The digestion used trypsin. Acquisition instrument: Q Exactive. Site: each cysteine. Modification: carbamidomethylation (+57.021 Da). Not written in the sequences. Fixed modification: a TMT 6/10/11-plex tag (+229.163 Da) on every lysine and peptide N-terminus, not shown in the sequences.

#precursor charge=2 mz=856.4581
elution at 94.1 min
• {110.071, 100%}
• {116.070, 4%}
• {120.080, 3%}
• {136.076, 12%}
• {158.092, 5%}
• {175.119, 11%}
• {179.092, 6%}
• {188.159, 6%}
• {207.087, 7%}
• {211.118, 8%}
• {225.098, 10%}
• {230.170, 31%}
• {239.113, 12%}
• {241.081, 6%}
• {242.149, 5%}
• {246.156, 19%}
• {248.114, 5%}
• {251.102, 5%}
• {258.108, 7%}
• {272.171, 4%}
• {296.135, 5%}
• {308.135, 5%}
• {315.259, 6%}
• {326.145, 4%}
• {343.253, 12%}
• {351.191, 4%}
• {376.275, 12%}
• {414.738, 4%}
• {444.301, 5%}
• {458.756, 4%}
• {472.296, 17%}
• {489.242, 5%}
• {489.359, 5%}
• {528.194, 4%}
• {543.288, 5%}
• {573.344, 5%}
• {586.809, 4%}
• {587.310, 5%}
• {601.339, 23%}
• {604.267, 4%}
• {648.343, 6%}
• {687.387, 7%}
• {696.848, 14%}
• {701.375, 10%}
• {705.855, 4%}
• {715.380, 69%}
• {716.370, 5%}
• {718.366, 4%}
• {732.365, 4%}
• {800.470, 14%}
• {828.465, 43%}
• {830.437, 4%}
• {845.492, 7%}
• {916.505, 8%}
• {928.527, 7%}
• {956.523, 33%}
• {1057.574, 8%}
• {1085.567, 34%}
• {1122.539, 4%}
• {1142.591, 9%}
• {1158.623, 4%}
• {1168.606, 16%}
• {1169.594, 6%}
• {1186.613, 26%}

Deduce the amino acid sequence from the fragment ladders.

A neutral mass of 1710.902 Da follows from the precursor at m/z 856.4581 with charge 2+.

b fragments, read from the N-terminus, starting with one proton (1.007):
b1 343.253: +342.246 = L/I with the terminal +229.16
b2 472.296: +129.043 = E
b3 601.339: +129.043 = E
b4 715.380: +114.041 = N
b5 828.465: +113.085 = L/I
b6 956.523: +128.058 = Q
b7 1085.567: +129.044 = E
b8 1186.613: +101.046 = T
MH+ minus water minus the last b ion: 507.29 = residues not identified by this step

Result: LEENLQET[507.29], incomplete where a mass is shown. Each L may be isoleucine.

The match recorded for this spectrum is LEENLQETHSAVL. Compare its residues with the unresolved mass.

- HSAVL: calculated 507.281, observed 507.29
The peptide's calculated mass is 1710.899 Da.

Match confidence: 99%
Matched peaks: 110.071 (imm H), 715.380 (b4), 828.465 (b5), 1085.567 (b7), 956.523 (b6), 230.170 (whole tag), 1186.613 (b8), 601.339 (b3), 472.296 (b2), 1168.606 (b8-18), 800.470 (a5), 696.848 (b10-18^2), 239.113 (int. TH), 343.253 (b1), 225.098 (int. HS), 1057.574 (a7), 211.118 (int. TH-28), 687.387 (a4), 258.108 (int. QE), 207.087 (int. HS-18), 928.527 (a6), 1169.594 (b8-17), 315.259 (a1), 573.344 (a3), 296.135 (int. HSA), 308.135 (int. THS-18), 444.301 (a2), 242.149 (int. LQ), 326.145 (int. THS), 732.365 (b11-18^2), 705.855 (b10^2), 1158.623 (a8)